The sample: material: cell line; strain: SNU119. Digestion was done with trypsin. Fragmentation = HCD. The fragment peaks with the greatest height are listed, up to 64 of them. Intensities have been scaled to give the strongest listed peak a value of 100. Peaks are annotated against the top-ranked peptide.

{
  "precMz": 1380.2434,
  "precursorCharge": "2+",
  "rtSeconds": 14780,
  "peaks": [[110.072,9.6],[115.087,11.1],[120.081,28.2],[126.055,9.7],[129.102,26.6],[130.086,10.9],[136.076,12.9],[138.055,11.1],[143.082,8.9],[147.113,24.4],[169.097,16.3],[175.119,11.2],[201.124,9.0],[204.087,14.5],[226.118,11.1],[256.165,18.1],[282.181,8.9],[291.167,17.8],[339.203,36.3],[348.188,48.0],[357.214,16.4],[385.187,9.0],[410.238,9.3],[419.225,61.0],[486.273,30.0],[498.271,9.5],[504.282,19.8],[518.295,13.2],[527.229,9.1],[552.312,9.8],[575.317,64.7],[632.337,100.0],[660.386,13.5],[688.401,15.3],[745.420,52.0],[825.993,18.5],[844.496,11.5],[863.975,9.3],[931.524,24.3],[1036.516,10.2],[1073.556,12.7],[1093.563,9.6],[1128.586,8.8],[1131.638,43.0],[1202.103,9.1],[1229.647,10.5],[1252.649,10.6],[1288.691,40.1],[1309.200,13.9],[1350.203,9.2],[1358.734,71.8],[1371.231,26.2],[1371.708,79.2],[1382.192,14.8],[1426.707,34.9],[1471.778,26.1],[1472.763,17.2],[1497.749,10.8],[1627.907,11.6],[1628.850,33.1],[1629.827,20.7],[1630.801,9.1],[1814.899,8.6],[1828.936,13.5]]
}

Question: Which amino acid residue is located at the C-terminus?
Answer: K = lysine.

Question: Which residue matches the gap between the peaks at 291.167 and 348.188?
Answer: Delta = 57.021; match: glycine (G) (residue mass 57.021).

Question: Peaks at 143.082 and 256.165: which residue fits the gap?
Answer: The gap is 113.083, which matches leucine or isoleucine (L/I), residue mass 113.084.

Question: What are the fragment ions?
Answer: 147.113: y1, 291.167: y3, 348.188: y4, 419.225: y5, 518.295: y6, 632.337: y8, 745.420: y9, 844.496: y10, 931.524: y11, 1131.638: y13, 1471.778: y16, 863.975: y18²⁺, 1128.586: y23²⁺, 1252.649: y25²⁺, 1309.200: y26²⁺, 143.082: b1, 256.165: b2, 357.214: b3, 504.282: b4, 575.317: b5, 688.401: b6, 1288.691: b11, 1828.936: b16, 129.102: y1-H2O, 130.086: y1-NH3, 1229.647: y14-NH3, 339.203: b3-H2O, 486.273: b4-H2O, 115.087: a1, 1371.231: prec-H2O²⁺, 1371.708: prec-NH3²⁺, 201.124: int LS, 226.118: int PQ, 120.081: immonium F

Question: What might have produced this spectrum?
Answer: (carb)-VLTFALSEEVRPQDTVSVIGGVAGGSK
Probability correct: 99%

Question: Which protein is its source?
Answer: Puromycin-sensitive aminopeptidase (NPEPPS, P55786), residues 795 to 821.

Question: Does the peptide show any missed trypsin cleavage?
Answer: None were missed.

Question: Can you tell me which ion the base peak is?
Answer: m/z 632.337, ion y8, the last 8 residues (GGVAGGSK), charge 1+.